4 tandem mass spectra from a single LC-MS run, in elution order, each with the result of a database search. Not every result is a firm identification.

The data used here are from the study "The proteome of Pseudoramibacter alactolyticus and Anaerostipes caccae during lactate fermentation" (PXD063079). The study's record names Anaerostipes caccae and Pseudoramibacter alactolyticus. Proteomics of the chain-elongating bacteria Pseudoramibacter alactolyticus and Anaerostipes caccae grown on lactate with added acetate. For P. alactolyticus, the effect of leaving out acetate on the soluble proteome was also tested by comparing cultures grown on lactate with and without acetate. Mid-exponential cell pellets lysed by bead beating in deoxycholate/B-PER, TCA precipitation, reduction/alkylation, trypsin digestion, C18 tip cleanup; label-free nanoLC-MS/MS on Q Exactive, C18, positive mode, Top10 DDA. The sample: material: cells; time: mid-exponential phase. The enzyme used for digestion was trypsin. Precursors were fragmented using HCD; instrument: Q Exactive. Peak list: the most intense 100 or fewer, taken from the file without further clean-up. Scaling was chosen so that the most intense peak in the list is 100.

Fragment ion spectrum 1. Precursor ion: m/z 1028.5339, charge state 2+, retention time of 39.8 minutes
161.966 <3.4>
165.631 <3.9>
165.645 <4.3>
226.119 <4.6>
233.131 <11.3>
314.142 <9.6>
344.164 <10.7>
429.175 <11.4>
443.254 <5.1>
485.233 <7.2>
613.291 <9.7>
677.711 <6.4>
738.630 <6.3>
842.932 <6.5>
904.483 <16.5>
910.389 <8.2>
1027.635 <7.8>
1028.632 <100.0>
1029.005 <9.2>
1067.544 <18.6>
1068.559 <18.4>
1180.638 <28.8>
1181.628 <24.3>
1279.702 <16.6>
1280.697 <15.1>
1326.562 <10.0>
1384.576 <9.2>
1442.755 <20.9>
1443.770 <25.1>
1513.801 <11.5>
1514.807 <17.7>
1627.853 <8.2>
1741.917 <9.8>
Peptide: NAQDLAYVLYTSGTTGRPK via the M+1 peak
Estimated probability: 0.90
Calculated mass: 2054.0433 Da
Annotation:
b3 314.142
b4 429.175
b6 613.291
y9 904.483
y10 1067.544
y11 1180.638
y12 1279.702
y12 M+1 1280.697
y13 1442.755
y13 M+1 1443.770
y14 1513.801
y14 M+1 1514.807
y16 1741.917

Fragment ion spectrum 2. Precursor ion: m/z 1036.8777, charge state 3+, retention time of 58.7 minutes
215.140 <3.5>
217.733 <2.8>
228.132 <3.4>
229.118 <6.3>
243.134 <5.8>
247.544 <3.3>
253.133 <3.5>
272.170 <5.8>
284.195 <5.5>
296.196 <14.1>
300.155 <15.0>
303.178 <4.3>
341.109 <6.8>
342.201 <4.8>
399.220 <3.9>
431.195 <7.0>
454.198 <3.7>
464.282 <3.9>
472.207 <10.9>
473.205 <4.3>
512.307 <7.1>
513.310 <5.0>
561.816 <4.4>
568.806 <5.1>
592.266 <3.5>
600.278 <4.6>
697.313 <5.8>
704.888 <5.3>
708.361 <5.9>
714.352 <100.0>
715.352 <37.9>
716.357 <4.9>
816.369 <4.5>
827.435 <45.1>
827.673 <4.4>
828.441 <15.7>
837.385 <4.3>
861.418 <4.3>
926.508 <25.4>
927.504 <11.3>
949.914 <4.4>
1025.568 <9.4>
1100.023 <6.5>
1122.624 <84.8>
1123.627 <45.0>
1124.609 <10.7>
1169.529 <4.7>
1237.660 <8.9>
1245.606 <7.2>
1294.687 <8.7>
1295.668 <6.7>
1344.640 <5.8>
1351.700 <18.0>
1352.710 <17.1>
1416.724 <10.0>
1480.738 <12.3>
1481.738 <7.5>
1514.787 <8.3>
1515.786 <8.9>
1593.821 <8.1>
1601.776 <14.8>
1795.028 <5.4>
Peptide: IIGIDLGTTNSC(+57.02)VAVLEGGDPVVIPNAEGAR via the M+1 peak
Estimated probability: 0.90
Calculated mass: 3106.5969 Da
Annotation:
int. LE-CO 215.140
int. ID 229.118
int. LE 243.134
b3 284.195
int. PVV 296.196
int. LEG 300.155
y3 303.178
int. IDL 342.201
int. IGID 399.220
b5 512.307
b5 M+1 513.310
y11++ 561.816
y6-NH3 600.278
y7 714.352
y7 M+1 715.352
y7 M+2 716.357
y8 827.435
y8 M+1 828.441
y9 926.508
y9 M+1 927.504
y10 1025.568
y11 1122.624
y11 M+1 1123.627
y12 1237.660
b12 1245.606
y14 1351.700
y14 M+1 1352.710
y15 1480.738
y15 M+1 1481.738
b15 1514.787
b15 M+1 1515.786
y16 1593.821

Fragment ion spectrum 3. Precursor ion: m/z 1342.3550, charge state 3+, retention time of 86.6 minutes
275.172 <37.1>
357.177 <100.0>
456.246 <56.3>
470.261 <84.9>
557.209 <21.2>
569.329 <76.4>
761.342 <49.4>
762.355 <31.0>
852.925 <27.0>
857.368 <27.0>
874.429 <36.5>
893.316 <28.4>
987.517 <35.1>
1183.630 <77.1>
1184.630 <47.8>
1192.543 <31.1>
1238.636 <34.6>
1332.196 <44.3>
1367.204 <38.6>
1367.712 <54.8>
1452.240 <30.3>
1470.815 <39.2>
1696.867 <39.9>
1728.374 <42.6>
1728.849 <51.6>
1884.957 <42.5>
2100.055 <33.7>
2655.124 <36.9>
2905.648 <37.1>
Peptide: VDVAALFEEM(+15.99)AVADAGFATTISASGLGTKPVLIAGNEDQK via the M+2 peak
Estimated probability: 0.60
Lower-ranked matches: something unlisted - 0.40
Annotation:
y2 275.172
int. DVAA 357.177
b5 456.246
b6 569.329
y7 761.342
y8 874.429
y9 987.517
y11 1183.630
y11 M+1 1184.630
b11 1192.543

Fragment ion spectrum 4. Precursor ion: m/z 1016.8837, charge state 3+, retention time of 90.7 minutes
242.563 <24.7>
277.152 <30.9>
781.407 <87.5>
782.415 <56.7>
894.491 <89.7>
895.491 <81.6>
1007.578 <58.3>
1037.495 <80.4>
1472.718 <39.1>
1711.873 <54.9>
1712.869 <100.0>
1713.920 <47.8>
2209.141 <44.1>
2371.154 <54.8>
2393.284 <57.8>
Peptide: DLC(+57.02)QIAEELLALINDKGLAAILDSGYVK via the M+3 peak
Estimated probability: 0.60
Lower-ranked matches: something unlisted - 0.40
Annotation:
y5++ 277.152
y7 781.407
y7 M+1 782.415
y8 894.491
y8 M+1 895.491
b15 1711.873
b15 M+1 1712.869